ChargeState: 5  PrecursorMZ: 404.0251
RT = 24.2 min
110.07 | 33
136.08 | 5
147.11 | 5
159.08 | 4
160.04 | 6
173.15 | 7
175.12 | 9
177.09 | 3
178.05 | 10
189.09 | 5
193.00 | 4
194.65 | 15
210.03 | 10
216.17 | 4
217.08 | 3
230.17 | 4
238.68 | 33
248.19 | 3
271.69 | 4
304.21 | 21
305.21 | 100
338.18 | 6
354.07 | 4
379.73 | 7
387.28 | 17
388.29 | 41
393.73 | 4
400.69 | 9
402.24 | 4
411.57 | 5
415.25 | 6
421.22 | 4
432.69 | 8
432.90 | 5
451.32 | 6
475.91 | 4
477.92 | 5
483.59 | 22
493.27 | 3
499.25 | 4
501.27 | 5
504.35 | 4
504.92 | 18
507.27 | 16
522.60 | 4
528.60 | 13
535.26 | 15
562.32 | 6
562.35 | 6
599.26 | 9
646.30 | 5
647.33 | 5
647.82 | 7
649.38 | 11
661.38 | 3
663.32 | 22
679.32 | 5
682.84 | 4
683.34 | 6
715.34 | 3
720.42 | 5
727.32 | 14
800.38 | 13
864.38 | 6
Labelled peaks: 175.12 [y1] | 338.18 [y2] | 599.26 [y4] | 727.32 [y5] | 864.38 [y6] | 432.69 [y6 2+] | 432.90 [y7 3+] | 475.91 [y8 3+] | 504.92 [y9 3+] | 528.60 [y10 3+] | 504.35 [b2] | 720.42 [b4] | 421.22 [y3-CH4SO] | 535.26 [y4-CH4SO] | 663.32 [y5-CH4SO] | 800.38 [y6-CH4SO] | 400.69 [y6-CH4SO 2+] | 649.38 [internal-SEK[+304.2071]] | 110.07 [imm(H)] | 136.08 [imm(Y)] | 305.21 [intact tag]
First choice: K[+304.2071]ASEK[+304.2071]HQNM[+15.9949]YR
Match confidence: 0.75
Close rivals: [+304.2071]-KASEK[+304.2071]HQNM[+15.9949]YR 0.25
These differ only in where the modification sits.
Source protein: Carnitine O-palmitoyltransferase 1, muscle isoform (Cpt1b, Q924X2) | Protein positions: 635-645 | Organism: Mus musculus | Measured neutral mass: 2015.089 Da

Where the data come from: The study covers Acyrthosiphon pisum and Mus musculus. Sample details: material: tissue membrane protein fraction (pooled TMT mix of six tissues); tmt channels: kidney, heart, brain, liver, brown adipose tissue, white adipose tissue (2 replicates each), tissue mixture; extract: SDC-ACE enriched de-palmitoylated peptides; method: TMTpro labelling, high pH RP fractionation, Orbitrap Exploris 480, HCD; fraction: high pH fraction 05. Digest: trypsin. Precursors were fragmented using HCD.